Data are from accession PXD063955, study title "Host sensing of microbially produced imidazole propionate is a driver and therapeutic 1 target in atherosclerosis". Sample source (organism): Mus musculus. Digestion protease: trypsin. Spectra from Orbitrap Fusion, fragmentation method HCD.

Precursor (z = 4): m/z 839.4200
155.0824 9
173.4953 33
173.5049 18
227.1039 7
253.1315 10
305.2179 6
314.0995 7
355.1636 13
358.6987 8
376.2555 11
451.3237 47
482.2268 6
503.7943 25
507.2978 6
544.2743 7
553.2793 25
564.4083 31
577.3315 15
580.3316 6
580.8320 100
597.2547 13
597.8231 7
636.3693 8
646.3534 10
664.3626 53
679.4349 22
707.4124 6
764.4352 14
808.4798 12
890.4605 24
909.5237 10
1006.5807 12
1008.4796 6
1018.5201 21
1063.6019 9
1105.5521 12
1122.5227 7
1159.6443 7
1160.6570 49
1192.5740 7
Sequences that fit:
- [TMTpro]-ASNSPEQSSC[Carbamidomethyl]LEGLDSEVPGPTEDLK[TMTpro] (prob. 99%)
Monoisotopic mass: 3353.6430 Da
Error: +2.4 ppm
Protein match: Leucine-rich repeat flightless-interacting protein 1 (Lrrfip1, Q3UZ39)
Location: 345-370
Protein's organism: Mus musculus
Neutral mass: 3353.651 Da
Identified fragments: 155.0824 [int(PG)]; 227.1039 [int(PE)]; 305.2179 [intact tag]; 355.1636 [int(PEQ)]; 376.2555 [b_1]; 451.3237 [y_1]; 482.2268 [int(PGPTE)]; 503.7943 [y_6(2+)]; 564.4083 [y_2]; 577.3315 [b_3]; 580.8320 [y_8(2+)]; 597.2547 [int(PGPTED)]; 636.3693 [a_4]; 646.3534 [b_4-H2O]; 664.3626 [b_4]; 679.4349 [y_3]; 808.4798 [y_4]; 890.4605 [b_6]; 909.5237 [y_5]; 1006.5807 [y_6]; 1018.5201 [b_7]; 1063.6019 [y_7]; 1105.5521 [b_8]; 1160.6570 [y_8]
Likely co-fragmented peptide: [TMTpro]-AMLSGPGQFAENETNEVNFR [z=3] - 507.2978 [b_2]; 707.4124 [b_4]; 764.4352 [b_5]; 1008.4796 [y_8]; 1122.5227 [y_9]